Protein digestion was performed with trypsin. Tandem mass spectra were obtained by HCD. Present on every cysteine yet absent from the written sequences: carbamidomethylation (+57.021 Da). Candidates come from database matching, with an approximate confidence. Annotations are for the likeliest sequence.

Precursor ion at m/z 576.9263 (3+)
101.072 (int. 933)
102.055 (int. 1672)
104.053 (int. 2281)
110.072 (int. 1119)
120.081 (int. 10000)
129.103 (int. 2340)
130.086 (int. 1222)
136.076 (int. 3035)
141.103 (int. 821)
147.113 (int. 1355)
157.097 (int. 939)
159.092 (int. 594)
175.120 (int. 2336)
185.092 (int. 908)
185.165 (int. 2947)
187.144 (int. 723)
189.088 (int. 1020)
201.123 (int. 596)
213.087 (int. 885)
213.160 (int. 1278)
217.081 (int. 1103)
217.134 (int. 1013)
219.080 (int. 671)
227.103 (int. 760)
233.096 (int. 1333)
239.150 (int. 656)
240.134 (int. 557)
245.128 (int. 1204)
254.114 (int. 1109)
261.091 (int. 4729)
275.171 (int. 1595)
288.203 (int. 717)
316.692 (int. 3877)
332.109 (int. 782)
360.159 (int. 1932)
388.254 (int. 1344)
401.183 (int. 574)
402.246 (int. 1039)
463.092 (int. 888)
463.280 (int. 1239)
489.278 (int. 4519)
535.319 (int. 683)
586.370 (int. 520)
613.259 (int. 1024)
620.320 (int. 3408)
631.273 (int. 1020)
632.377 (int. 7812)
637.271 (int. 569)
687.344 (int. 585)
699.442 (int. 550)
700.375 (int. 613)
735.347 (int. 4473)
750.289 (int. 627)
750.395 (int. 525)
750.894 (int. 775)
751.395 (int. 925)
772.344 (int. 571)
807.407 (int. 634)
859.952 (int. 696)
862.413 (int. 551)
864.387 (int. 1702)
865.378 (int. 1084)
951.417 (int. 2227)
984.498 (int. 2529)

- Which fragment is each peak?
  imm. E = 102.055, imm. M = 104.053, imm. F = 120.081, int PS-CO = 157.097, y_1 = 175.120, int PS = 185.092, int SE-CO = 189.088, int SE = 217.081, int MS = 219.080, a_2 = 233.096, b_2 = 261.091, y_2 = 288.203, int SED = 332.109, b_3 = 360.159, y_3 = 402.246, y_4 = 489.278, b_6-H2O = 613.259, y_5 = 620.320, b_6 = 631.273, y_6 = 735.347, y_7 = 864.387, b_8 = 865.378, y_8 = 951.417

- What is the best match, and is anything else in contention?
  - MEVPSSFSEDMSNIR [secure, 99%]
Probably mixed in: VLQKLDDDGLPFIGAK, 3+, precursor 576.99. Ions: y_1 = 147.113, b_2 = 213.160, y_3 = 275.171, y_4 = 388.254, y_6 = 632.377, b_9 = 984.498